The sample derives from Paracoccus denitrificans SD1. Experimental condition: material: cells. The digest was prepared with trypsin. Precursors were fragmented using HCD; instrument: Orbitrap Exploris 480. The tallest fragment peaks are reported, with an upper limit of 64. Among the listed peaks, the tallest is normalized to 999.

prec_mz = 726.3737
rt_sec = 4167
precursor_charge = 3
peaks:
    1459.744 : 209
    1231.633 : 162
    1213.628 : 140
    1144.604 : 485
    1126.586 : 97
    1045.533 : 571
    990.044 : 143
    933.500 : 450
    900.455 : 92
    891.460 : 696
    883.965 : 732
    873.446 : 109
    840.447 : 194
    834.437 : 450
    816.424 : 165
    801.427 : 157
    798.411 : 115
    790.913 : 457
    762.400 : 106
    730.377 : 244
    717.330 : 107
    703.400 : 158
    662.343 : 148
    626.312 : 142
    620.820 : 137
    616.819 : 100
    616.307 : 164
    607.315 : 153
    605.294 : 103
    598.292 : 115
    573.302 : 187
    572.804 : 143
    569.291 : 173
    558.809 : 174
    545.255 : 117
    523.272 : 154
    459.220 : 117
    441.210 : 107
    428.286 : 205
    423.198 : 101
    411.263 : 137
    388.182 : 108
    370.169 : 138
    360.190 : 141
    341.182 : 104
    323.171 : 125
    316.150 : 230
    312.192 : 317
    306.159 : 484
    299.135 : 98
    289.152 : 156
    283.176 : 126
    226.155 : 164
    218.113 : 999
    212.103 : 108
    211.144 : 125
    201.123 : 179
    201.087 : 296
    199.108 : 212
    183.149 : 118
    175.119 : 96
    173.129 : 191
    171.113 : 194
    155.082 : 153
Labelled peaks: {"internal-GP": 155.082, "internal-LG": 171.113, "internal-SI-CO": 173.129, "y2-NH3": 201.087, "internal-SI": 201.123, "b2-NH3": 211.144, "internal-GPG": 212.103, "y2": 218.113, "y3": 289.152, "internal-SLD": 316.150, "internal-PGVS": 341.182, "y4": 360.190, "b4-NH3": 411.263, "b4": 428.286, "b11++": 523.272, "internal-PGVSLD": 569.291, "b12++": 572.804, "b12++ isotope": 573.302, "y7": 605.294, "b13-H2O++": 607.315, "b7": 703.400, "b15++": 730.377, "b8-H2O": 816.424, "b8": 834.437, "b9-H2O": 873.446, "b9": 891.460, "b19-H2O++": 900.455, "b11": 1045.533, "b12-H2O": 1126.586, "b12": 1144.604, "b13-H2O": 1213.628, "b13": 1231.633, "b15": 1459.744}
Sequences that fit:
#1 KVSISSTMGPGVSLDLGSTAAAQ	near certain, 99%
Precursor error: -2.4 ppm
Explained intensity: 57%
Bond coverage: 12 of 22
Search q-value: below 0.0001
Species: Paracoccus denitrificans
Measured neutral mass: 2176.099 Da